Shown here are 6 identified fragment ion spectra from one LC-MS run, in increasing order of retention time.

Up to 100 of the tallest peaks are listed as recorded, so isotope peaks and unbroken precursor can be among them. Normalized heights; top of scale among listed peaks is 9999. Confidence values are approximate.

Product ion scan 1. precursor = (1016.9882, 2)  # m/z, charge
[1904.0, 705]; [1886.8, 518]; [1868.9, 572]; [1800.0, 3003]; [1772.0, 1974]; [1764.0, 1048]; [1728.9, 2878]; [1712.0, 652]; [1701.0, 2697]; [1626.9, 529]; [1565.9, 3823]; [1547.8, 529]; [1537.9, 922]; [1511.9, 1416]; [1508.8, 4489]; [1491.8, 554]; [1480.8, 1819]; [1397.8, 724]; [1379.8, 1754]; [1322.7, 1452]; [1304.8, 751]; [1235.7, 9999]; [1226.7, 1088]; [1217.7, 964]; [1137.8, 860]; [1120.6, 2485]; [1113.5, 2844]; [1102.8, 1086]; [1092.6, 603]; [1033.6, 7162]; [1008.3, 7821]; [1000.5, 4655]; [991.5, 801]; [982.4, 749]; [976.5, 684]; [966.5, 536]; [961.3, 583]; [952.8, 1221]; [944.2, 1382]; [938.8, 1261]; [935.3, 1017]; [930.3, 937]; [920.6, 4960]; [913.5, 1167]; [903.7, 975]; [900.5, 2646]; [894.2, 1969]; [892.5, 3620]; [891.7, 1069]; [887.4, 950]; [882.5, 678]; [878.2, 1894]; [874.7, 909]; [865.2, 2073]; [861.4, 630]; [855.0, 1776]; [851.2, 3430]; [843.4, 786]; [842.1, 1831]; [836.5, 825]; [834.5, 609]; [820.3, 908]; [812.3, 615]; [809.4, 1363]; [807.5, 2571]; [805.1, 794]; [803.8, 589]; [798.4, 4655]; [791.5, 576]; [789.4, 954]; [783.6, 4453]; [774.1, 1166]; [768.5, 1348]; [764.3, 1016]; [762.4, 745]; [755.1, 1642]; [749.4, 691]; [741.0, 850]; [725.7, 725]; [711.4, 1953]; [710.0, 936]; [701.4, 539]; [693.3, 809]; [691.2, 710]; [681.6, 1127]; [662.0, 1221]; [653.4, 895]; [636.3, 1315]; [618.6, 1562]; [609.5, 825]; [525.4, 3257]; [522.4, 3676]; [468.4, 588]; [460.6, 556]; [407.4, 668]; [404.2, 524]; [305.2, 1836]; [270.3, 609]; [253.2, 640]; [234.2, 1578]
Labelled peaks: 234.2 y2+, 305.2 y3+, 468.4 y4+, 525.4 y5+, 711.4 y7+, 798.4 y8+, 913.5 y9+, 1000.5 y10+, 1113.5 y11+, 1226.7 y12+, 1397.8 y14+, 1511.9 y15+, 1626.9 y16+, 1764.0 y17+, 882.5 y17++, 270.3 b2+, 407.4 b3+, 522.4 b4+, 636.3 b5+, 693.3 b6+, 807.5 b7+, 920.6 b8+, 1033.6 b9+, 1120.6 b10+, 1235.7 b11+, 1322.7 b12+, 1379.8 b13+, 1508.8 b14+, 755.1 b14++, 1565.9 b15+, 783.6 b15++, 1728.9 b16+, 865.2 b16++, 1800.0 b17+, 900.5 b17++, 1886.8 b18+, 944.2 b18++, 982.4 y10-H2O+, 805.1 y16-H2O++, 253.2 b2-NH3+, 789.4 b7-H2O+, 903.7 b8-NH3+, 1217.7 b11-H2O+, 1304.8 b12-H2O+, 1491.8 b14-NH3+, 1547.8 b15-H2O+, 1712.0 b16-NH3+, 1868.9 b18-H2O+, 892.5 a8+, 1092.6 a10+, 1480.8 a14+, 1537.9 a15+, 1772.0 a17+, 662.0 b12++ or y13-H2O++, 1008.3 p-H2O++
Proposed peptide: LRHDNGNIISDSGEGYASK - almost certain, 99%
Formula: C84H133N27O32; Backbone bonds with an ion: 17 of 18; Precursor neutral mass: 2031.962 Da

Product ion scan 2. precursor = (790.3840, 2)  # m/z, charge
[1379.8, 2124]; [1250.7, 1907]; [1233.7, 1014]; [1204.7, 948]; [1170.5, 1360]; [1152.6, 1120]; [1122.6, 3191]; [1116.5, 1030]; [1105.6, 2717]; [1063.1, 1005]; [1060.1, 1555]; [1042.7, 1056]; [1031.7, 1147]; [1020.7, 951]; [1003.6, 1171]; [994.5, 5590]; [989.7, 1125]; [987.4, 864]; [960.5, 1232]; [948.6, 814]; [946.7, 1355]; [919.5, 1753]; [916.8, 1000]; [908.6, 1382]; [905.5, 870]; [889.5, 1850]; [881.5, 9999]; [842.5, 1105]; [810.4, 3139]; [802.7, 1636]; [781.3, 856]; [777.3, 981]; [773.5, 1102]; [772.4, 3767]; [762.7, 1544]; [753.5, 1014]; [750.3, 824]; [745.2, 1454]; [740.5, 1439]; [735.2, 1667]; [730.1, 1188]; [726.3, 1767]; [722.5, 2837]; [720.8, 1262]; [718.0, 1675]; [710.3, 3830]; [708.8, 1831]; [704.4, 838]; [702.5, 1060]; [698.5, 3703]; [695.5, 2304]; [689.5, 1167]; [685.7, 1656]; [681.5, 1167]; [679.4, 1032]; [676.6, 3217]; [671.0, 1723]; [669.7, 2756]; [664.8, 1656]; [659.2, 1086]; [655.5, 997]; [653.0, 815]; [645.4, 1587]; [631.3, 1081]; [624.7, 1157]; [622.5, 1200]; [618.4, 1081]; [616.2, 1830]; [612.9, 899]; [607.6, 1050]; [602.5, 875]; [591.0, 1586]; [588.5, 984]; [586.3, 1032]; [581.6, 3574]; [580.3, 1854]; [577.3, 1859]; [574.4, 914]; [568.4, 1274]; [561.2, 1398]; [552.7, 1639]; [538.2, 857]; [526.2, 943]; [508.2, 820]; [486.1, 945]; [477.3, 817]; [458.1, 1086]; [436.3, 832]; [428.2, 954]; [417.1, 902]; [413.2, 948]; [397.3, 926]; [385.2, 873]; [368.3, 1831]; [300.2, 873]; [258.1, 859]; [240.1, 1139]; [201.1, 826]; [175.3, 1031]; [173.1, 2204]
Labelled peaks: 175.3 y1+, 580.3 y4+, 695.5 y5+, 810.4 y6+, 881.5 y7+, 994.5 y8+, 1122.6 y9+, 1250.7 y10+, 1379.8 y11+, 201.1 b2+, 586.3 b5+, 1105.6 y9-NH3+, 1233.7 y10-NH3+, 568.4 b5-H2O+, 753.5 b7-NH3+, 173.1 a2+, 681.5 b6-H2O+ or y11-H2O++
Proposed peptide: SIEQQLADDYIER - almost certain, 99%
Formula: C67H106N18O26; Backbone bonds with an ion: 9 of 12; Precursor neutral mass: 1578.753 Da

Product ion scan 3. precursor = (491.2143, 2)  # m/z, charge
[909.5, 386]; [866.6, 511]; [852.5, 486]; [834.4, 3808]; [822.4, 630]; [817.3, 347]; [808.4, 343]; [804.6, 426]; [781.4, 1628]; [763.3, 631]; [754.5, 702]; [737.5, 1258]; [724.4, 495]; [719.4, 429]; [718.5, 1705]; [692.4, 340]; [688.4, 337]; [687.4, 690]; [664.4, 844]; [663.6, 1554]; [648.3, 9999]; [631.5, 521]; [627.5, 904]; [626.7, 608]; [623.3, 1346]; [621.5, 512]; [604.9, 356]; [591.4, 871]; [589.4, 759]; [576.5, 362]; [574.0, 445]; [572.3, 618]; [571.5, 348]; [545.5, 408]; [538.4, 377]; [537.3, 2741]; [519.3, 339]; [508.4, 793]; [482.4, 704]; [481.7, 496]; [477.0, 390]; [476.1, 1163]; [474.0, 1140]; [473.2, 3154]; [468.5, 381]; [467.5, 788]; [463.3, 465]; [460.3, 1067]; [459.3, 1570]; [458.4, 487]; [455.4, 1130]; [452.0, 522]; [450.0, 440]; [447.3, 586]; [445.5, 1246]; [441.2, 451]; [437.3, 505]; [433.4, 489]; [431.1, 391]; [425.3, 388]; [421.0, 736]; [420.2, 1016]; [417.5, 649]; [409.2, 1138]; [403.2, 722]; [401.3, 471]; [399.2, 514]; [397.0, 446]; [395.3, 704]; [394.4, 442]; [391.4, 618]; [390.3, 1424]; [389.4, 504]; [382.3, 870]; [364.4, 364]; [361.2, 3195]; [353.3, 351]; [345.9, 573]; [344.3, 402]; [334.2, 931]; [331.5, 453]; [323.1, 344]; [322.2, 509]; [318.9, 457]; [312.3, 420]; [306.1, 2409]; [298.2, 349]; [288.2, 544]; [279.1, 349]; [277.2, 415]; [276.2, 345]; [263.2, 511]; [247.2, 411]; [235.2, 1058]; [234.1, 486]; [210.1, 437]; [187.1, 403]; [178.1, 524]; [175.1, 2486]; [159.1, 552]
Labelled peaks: 175.1 y1+, 361.2 y2+, 476.1 y3+, 591.4 y4+, 648.3 y5+, 834.4 y6+, 334.2 b2+, 459.3 y3-NH3+, 306.1 a2+, 159.1 W immonium, 477.0 y3+ iso1
Proposed peptide: FWGDDWR - almost certain, 98%
Formula: C47H56N12O12; Backbone bonds with an ion: 6 of 6; Precursor neutral mass: 980.414 Da

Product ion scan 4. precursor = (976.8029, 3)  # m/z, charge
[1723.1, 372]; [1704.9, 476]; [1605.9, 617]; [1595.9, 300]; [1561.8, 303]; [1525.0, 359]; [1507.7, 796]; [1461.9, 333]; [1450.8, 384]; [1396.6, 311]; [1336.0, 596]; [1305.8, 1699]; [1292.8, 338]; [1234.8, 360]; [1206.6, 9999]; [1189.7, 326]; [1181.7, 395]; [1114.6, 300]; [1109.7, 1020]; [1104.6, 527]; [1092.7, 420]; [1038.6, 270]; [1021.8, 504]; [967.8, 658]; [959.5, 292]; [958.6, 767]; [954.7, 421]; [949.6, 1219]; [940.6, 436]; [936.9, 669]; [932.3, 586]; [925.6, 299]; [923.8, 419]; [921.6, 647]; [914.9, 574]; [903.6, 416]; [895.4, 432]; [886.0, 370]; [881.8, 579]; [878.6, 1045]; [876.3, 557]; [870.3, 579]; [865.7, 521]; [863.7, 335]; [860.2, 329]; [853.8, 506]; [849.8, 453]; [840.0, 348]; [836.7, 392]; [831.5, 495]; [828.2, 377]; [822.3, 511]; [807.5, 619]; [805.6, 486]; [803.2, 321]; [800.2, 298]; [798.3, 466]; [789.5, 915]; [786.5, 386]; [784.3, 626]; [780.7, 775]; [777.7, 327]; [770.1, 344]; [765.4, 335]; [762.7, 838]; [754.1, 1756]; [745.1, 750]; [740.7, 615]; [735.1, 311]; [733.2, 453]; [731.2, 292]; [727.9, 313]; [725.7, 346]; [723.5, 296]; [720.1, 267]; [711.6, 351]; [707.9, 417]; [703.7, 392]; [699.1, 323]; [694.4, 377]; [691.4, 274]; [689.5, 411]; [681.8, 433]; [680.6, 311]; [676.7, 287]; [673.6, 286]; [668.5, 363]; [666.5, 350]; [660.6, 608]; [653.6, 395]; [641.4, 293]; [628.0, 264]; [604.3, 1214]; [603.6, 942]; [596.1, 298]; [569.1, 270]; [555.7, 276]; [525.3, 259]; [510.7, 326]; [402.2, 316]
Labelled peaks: 807.5 y7+, 878.6 y8+, 949.6 y9+, 1206.6 y11+, 1305.8 y12+, 1461.9 y14+, 1038.6 b10+, 1525.0 b15+, 762.7 b15++, 789.5 y7-H2O+, 1189.7 y11-NH3+, 921.6 b9-H2O+, 754.1 b15-H2O++, 1605.9 b16-H2O+, 1109.7 y10+ or b11+
Proposed peptide: QTGGPTIFHVADENGVVPC(+57.02)AAFEEAGVR - highly likely, 90%
Formula: C127H194N36O42S; Backbone bonds with an ion: 8 of 27; Precursor neutral mass: 2927.387 Da

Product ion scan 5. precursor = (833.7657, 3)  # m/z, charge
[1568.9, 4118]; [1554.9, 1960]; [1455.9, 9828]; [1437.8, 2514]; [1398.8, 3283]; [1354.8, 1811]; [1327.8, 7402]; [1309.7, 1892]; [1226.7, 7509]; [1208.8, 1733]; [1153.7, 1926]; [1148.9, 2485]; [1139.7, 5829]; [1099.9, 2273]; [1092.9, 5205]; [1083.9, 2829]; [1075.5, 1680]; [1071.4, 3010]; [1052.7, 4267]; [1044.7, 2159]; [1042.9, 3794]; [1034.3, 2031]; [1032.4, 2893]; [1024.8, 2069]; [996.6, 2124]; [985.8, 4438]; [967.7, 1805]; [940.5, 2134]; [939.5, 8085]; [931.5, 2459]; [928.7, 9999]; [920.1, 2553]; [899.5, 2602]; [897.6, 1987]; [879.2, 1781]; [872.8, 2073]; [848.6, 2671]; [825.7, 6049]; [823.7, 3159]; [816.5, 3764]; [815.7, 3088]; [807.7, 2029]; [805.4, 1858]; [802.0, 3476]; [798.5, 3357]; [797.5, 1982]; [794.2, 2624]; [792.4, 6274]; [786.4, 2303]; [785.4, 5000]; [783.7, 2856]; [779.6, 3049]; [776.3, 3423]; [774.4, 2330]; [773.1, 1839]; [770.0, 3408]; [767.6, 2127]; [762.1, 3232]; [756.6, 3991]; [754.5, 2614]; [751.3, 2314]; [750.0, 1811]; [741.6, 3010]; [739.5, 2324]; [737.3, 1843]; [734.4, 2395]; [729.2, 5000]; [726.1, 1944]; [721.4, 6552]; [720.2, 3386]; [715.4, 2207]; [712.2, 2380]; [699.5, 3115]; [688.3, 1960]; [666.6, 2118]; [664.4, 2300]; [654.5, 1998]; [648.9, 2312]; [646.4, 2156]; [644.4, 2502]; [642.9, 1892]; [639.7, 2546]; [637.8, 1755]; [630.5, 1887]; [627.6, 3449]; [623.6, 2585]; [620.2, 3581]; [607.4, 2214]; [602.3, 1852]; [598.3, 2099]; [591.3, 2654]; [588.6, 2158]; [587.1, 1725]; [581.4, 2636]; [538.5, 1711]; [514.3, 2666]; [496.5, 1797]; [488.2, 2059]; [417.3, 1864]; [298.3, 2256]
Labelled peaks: 620.2 y5+, 721.4 y6+, 792.4 y7+, 939.5 y8+, 1052.7 y9+, 1139.7 y10+, 1226.7 y11+, 1327.8 y12+, 664.4 y12++, 1398.8 y13+, 1455.9 y14+, 1568.9 y15+, 928.7 y18++, 1092.9 y21++, 417.3 b4+, 644.4 b6+, 931.5 b9+, 1044.7 b10+, 587.1 b12++, 488.2 y4-NH3+, 602.3 y5-H2O+, 1208.8 y11-H2O+, 298.3 b3-H2O+, 514.3 b5-NH3+, 715.4 b15-H2O++, 774.4 y7-H2O+ or a8+, 785.4 y15++ or b8-NH3+
Proposed peptide: TTITNLGTELGATSSIFATDEKTK - almost certain, 99%
Formula: C107H179N27O41; Backbone bonds with an ion: 14 of 23; Precursor neutral mass: 2498.275 Da

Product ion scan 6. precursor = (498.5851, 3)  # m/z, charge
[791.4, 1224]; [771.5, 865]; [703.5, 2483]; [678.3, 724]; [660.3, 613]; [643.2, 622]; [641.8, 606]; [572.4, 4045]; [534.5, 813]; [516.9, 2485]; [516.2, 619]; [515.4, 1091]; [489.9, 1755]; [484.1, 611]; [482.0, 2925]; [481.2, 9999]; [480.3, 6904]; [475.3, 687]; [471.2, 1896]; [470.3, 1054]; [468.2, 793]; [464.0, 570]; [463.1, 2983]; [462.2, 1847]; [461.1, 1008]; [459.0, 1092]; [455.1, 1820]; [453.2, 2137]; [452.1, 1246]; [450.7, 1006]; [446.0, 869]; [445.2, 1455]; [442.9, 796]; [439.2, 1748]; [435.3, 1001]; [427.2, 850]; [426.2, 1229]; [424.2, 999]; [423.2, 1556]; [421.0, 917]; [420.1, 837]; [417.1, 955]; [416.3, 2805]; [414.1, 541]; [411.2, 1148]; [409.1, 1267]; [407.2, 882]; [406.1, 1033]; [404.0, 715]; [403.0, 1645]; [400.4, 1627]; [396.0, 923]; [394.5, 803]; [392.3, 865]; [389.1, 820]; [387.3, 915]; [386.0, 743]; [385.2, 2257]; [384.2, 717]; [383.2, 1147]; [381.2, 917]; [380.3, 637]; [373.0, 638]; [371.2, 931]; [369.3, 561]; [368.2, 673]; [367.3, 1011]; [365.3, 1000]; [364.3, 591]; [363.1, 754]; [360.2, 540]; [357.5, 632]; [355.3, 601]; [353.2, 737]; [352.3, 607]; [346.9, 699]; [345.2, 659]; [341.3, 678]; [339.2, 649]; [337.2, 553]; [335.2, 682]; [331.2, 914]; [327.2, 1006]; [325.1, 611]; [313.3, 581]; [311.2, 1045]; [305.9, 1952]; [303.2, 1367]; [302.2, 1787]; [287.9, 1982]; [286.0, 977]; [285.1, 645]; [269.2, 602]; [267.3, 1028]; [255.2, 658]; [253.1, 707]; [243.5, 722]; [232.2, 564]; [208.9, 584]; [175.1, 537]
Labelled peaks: 175.1 y1+, 232.2 y2+, 416.3 y4+, 515.4 y5+, 572.4 y6+, 703.5 y7+, 352.3 y7++, 409.1 y8++, 678.3 b6+, 791.4 b7+, 426.2 b4-H2O+, 481.2 b9-H2O++, 417.1 y4+ iso1
Proposed peptide: EQEGSFLMGVLAGR - almost certain, 99%
Formula: C64H104N18O21S; Backbone bonds with an ion: 7 of 13; Precursor neutral mass: 1492.733 Da

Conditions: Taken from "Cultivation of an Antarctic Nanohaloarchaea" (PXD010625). Sample details: run type: fraction series; organism: Candidatus Nanohaloarchaeum antarcticus with Halorubrum lacusprofundi (enrichment co-culture); material: cells (whole cell protein extract); extract: SDS-PAGE gel slice, in-gel trypsin digest; fraction: gel slice 175-315 kDa. Cleavage enzyme: trypsin. The experiment used Orbitrap Fusion Lumos as its mass spectrometer. Fragments were measured at unit resolution, so match them within 0.5 m/z.